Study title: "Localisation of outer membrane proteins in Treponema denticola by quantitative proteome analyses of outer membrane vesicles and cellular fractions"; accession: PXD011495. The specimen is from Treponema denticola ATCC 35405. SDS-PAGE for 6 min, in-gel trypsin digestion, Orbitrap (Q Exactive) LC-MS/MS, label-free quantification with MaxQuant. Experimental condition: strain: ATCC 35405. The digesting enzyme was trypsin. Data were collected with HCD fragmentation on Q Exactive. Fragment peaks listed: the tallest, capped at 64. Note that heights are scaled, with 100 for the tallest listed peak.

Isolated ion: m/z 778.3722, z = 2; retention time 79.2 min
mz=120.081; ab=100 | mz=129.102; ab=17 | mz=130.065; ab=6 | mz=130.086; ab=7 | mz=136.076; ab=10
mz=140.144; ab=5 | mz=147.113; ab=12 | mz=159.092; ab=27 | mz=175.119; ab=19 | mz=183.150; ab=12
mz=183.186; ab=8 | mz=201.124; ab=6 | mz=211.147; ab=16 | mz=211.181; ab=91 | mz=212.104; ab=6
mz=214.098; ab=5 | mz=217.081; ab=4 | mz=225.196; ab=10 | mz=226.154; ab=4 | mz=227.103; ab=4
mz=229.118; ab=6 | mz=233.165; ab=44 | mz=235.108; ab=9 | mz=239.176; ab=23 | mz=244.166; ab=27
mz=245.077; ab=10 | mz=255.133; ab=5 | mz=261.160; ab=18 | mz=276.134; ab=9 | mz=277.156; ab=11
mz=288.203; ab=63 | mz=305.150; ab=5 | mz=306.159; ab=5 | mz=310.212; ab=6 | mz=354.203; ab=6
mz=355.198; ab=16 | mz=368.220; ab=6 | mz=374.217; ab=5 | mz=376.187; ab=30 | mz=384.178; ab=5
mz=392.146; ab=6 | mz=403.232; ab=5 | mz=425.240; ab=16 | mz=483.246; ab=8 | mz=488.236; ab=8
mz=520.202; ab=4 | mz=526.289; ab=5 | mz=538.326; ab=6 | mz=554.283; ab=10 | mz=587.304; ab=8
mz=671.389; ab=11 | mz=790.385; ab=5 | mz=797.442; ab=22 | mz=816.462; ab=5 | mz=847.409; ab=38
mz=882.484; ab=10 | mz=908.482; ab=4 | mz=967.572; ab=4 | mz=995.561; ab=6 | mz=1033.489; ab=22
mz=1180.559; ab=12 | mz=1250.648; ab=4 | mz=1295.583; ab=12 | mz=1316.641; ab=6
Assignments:
120.08 → imm F
288.20 → y2
233.17 → a2
847.41 → y7
376.19 → b3
159.09 → imm W
1033.49 → y8
175.12 → y1
261.16 → b2
1180.56 → y9
1295.58 → y10
229.12 → LD internal
201.12 → LD-CO internal
790.39 → y6
403.23 → y3
Proposed peptide: FLDFWGC(+57.02)NIDLR
Assignment confidence: secure, 99%
Mods: carbamidomethylation on C7
Calculated mass: 1554.7289 Da
Share of listed intensity explained: 44%
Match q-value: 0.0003
Protein match: Carboxypeptidase regulatory-like domain-containing protein (TDE_2108, Q73KV9)
Position in protein: 64-75
Protein's organism: Treponema denticola
Stretches of unproven order: F1-L2, C7-I9